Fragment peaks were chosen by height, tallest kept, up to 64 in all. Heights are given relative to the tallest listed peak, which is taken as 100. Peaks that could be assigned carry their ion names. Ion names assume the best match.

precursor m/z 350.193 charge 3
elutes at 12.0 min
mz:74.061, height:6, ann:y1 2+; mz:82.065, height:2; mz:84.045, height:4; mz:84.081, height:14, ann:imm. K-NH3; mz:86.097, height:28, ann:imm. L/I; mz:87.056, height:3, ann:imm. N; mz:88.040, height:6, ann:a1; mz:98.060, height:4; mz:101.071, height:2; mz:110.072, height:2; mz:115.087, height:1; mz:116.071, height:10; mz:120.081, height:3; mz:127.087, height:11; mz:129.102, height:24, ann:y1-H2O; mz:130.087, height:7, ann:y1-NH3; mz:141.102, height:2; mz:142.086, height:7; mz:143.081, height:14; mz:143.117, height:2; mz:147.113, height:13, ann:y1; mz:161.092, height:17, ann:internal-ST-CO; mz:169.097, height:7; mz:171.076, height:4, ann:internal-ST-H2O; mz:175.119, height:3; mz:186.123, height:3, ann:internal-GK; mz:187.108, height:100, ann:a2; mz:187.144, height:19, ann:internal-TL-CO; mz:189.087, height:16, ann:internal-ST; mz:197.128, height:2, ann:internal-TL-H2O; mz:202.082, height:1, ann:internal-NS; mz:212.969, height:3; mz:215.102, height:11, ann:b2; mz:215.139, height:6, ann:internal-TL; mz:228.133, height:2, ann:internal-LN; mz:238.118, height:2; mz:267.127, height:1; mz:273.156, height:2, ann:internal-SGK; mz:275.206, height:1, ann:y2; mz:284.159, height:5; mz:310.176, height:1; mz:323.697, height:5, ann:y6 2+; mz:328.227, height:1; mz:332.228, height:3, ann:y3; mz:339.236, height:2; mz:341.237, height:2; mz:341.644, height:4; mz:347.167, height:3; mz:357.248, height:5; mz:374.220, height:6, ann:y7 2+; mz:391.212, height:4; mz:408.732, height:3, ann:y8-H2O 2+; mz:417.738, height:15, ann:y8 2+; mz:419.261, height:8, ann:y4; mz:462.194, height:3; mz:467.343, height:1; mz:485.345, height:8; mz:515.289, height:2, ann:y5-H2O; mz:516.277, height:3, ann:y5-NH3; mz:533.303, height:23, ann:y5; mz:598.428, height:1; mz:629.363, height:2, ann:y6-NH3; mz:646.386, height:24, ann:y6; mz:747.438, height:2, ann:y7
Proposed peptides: {"DVSTLNSGKK": 0.99}
Elemental formula: C43H77N13O17
Backbone bonds with an ion: 8 of 9
From protein: Dolichyl-diphosphooligosaccharide--protein glycosyltransferase subunit 1 (RPN1, A0AAA9TFB6)
Protein positions: 603-612
Taxon: Bos taurus
Stretches of unproven order: D1-V2

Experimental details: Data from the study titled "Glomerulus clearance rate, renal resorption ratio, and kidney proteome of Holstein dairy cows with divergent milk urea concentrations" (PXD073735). The sample derives from Bos taurus. Conditions of this sample: strain: German Holstein; material: kidney cortex and medulla; medium: total mixed ration, 15% crude protein. The sample was digested using trypsin. Tandem mass spectra were obtained on Q Exactive HF.